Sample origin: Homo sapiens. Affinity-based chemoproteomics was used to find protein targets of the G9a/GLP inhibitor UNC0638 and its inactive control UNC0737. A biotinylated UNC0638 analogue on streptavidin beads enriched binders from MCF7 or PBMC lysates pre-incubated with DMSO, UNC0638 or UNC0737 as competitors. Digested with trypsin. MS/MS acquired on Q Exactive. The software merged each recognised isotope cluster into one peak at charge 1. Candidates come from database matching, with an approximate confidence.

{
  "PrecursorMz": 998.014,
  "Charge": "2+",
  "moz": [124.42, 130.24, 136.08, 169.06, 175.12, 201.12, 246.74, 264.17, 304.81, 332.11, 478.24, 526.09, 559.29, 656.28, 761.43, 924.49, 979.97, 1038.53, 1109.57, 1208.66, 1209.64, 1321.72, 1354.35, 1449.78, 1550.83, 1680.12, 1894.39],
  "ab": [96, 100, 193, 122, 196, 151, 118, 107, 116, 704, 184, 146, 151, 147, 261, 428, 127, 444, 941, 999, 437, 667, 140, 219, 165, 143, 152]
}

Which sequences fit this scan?
SEDITQIVANYGLICVTR (prob. 99%)

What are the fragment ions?
136.08 (Imm-Y), 175.12 (y1), 201.12 (int VT), 332.11 (b3), 478.24 (y4), 656.28 (b6-H2O), 761.43 (y7), 924.49 (y8), 1038.53 (y9), 1109.57 (y10), 1208.66 (y11), 1321.72 (y12), 1449.78 (y13), 1550.83 (y14)